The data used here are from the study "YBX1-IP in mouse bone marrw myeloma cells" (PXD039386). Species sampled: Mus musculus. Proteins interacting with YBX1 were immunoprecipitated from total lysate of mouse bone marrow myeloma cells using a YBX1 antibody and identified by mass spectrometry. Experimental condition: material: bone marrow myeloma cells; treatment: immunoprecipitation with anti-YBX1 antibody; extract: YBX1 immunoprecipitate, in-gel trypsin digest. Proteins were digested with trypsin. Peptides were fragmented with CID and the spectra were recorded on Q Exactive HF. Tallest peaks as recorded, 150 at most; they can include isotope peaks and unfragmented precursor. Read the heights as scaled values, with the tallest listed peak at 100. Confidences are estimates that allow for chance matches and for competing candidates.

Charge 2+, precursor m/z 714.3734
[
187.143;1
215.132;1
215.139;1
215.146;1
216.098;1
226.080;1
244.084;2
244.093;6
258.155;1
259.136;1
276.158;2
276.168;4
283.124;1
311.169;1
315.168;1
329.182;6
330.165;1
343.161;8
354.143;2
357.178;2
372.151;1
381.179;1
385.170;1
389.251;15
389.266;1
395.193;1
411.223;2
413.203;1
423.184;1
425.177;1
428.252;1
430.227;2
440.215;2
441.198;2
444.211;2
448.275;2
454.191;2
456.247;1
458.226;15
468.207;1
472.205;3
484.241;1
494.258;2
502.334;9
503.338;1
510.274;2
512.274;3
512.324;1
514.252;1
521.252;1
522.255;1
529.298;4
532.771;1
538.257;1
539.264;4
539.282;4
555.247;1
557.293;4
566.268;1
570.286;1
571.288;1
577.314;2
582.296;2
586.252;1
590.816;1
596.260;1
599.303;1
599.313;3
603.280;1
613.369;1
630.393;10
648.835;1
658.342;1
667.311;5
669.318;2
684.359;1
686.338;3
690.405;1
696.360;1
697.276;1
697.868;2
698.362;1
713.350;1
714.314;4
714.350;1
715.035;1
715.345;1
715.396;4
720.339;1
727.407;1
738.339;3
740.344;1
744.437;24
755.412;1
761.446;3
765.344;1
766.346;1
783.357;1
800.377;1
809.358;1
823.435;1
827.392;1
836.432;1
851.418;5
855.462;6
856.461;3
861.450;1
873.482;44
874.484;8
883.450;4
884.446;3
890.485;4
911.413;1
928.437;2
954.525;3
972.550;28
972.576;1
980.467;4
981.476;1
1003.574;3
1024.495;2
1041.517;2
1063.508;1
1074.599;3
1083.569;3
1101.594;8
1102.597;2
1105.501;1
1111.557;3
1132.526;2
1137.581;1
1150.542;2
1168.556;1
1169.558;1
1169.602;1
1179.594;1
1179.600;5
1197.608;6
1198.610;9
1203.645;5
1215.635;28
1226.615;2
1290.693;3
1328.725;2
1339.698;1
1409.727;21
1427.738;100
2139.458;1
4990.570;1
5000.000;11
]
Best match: HSEALEALETSIK
Certainty: fairly high, 90%
Mods: none | Chemical formula: C61H102N16O23 | Monoisotopic mass: 1426.7304 Da | Precursor mass error: +1.3 ppm | Matched intensity: 27% | Cleavages seen: 10 of 12 | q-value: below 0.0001 | Protein match: FERM, ARHGEF and pleckstrin domain-containing protein 1 (Farp1, F8VPU2) | Organism: Mus musculus | Precursor neutral mass: 1426.732 Da
Assignments: parent 1427.738, b6 667.311, y11 1203.645, b8 851.418, y8 890.485, b9 980.467, y10-NH3^2 529.298, b7 738.339, y10 1074.599, y9 1003.574, y12 1290.693, y7 761.446, b3 354.143, b11-H2O 1150.542, y5 577.314, y4 448.275, b11 1168.556, b5 538.257, y6 690.405, b4 425.177, b10-H2O 1063.508, b11 M+1 1169.558, a8 823.435, b9 M+1 981.476, b7-H2O 720.339